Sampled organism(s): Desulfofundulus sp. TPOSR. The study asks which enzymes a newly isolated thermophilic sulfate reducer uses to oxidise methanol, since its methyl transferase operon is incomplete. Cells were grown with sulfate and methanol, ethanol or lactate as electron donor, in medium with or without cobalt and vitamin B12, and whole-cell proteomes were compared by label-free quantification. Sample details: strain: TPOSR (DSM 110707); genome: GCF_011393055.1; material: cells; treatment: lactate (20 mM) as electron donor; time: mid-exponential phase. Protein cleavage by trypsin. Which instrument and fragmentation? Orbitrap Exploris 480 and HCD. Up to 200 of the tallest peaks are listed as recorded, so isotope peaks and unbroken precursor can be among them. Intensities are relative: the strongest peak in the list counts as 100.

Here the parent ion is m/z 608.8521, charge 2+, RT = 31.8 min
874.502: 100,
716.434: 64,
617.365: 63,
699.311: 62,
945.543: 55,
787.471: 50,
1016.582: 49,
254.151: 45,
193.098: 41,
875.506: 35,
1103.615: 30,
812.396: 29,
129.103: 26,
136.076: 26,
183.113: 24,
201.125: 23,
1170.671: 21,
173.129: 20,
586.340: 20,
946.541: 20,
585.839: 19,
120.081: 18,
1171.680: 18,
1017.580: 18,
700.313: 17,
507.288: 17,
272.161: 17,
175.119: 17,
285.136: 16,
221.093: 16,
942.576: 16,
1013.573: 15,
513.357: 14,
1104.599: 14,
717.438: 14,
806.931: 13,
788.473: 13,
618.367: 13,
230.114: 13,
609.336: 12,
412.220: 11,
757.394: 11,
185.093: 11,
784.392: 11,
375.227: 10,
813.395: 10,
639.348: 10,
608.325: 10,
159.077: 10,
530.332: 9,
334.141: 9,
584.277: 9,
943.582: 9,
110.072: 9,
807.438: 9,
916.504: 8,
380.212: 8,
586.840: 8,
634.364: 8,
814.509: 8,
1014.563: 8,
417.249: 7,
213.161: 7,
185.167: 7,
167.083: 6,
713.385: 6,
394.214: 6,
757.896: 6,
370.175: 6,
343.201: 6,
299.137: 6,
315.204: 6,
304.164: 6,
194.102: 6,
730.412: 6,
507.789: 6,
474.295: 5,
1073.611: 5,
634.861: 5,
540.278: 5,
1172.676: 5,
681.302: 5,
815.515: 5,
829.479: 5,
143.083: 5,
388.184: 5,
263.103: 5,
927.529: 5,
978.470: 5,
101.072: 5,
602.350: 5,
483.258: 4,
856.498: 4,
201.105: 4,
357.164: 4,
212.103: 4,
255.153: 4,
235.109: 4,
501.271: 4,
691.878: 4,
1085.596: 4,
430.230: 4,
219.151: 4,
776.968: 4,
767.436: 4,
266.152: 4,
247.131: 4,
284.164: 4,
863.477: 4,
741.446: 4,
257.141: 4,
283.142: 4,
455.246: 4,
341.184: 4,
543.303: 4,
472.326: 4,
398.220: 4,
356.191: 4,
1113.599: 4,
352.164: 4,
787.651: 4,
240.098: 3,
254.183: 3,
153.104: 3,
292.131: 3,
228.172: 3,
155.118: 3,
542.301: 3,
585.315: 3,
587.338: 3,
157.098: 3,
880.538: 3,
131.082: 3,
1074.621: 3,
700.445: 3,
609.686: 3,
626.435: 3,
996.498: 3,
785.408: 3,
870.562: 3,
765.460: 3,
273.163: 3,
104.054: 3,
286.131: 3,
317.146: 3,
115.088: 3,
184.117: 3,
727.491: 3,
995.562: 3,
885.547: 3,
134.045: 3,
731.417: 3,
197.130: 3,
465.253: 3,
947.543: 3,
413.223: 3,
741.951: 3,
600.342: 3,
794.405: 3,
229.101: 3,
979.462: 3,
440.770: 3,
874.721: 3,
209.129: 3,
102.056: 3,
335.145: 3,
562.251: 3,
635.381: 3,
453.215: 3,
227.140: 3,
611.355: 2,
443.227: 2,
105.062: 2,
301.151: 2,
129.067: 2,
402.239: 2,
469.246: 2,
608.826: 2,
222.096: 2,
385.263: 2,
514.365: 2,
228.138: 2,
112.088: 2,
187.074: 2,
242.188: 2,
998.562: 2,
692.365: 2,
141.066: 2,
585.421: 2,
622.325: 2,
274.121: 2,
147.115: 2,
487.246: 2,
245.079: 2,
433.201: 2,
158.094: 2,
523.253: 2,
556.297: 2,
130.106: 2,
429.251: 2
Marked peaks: 175.12 is y_1; 304.16 is y_2; 417.25 is y_3; 530.33 is y_4; 617.37 is y_5; 716.43 is y_6; 787.47 is y_7; 874.50 is y_8; 945.54 is y_9; 1016.58 is y_10; 1103.62 is y_11; 201.13 is b_2; 272.16 is b_3; 343.20 is b_4; 430.23 is b_5; 501.27 is b_6; 600.34 is b_7; 158.09 is y_1-NH3; 856.50 is y_8-H2O; 927.53 is y_9-H2O; 998.56 is y_10-H2O; 1085.60 is y_11-H2O; 543.30 is y_11-H2O^2+; 183.11 is b_2-H2O; 254.15 is b_3-H2O; 412.22 is b_5-H2O; 483.26 is b_6-H2O; 173.13 is a_2; 315.20 is a_4; 402.24 is a_5; 115.09 is AA-CO internal; 131.08 is SA-CO internal; 141.07 is SA-H2O internal; 143.08 is AA internal; 159.08 is SA internal; 212.10 is SAA-H2O internal; 230.11 is SAA internal; 301.15 is AASA internal; 317.15 is SAAS internal; 102.06 is E immonium; 112.09 is R-NH3 immonium; 184.12 is b_2-H2O isotope; 255.15 is b_3-H2O isotope; 273.16 is b_3 isotope; 413.22 is b_5-H2O isotope; 618.37 is y_5 isotope; 717.44 is y_6 isotope; 788.47 is y_7 isotope; 875.51 is y_8 isotope; 946.54 is y_9 isotope; 947.54 is y_9 2nd isotope; 1017.58 is y_10 isotope
Best match: LSAASAVSLIER
Estimated probability: 99%
Lower-ranked matches: n/a
Formula: C52H93N15O18; Calculated monoisotopic mass: 1215.6823 Da; Mass error: +6.0 ppm; Matched intensity: 45%; Cleavages seen: 11 of 11; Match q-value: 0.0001